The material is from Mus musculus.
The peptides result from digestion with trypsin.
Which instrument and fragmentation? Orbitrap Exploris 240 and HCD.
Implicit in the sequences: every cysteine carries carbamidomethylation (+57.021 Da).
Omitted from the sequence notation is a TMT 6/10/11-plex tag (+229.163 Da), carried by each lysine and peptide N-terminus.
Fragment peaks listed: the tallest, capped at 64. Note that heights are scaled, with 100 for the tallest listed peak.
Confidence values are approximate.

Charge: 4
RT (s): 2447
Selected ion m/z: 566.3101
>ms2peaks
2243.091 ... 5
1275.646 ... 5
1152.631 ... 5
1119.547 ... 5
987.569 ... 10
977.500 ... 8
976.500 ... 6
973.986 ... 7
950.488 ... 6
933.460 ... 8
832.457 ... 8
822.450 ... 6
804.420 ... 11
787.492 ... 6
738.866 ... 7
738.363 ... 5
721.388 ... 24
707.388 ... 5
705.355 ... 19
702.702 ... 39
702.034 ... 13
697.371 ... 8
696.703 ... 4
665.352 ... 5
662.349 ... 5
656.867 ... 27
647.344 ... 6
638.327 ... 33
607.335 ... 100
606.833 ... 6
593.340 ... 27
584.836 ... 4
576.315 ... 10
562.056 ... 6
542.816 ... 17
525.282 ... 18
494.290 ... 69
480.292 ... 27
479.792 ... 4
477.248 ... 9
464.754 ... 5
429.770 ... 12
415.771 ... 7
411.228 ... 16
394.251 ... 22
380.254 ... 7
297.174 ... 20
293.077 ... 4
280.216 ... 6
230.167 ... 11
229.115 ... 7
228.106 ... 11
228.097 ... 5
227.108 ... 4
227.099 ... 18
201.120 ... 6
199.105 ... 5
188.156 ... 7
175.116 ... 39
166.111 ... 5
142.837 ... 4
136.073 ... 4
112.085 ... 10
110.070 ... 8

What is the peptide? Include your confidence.
KAEAEPEVEVEVYRR (confidence 0.99)

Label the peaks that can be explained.
112.085 = imm R-NH3; 136.073 = imm Y; 166.111 = y2^2+; 175.116 = y1; 199.105 = int(EP-CO); 201.120 = int(EV-CO); 227.099 = int(EP); 229.115 = int(EV); 230.167 = tag ion; 297.174 = y4^2+; 394.251 = b3^2+; 411.228 = y6^2+; 429.770 = b4^2+; 477.248 = y3-NH3; 494.290 = b5^2+; 525.282 = y8^2+; 542.816 = b6^2+; 562.056 = precursor-NH3^4+; 576.315 = y4-NH3; 593.340 = y4; 607.335 = b7^2+; 638.327 = y10^2+; 656.867 = b8^2+; 696.703 = b14^3+; 705.355 = y5-NH3; 721.388 = b9^2+; 738.363 = y12^2+; 738.866 = y12^2+ 13C; 787.492 = b3; 804.420 = y6-NH3; 933.460 = y7-NH3; 950.488 = y7; 987.569 = b5; 1275.646 = y10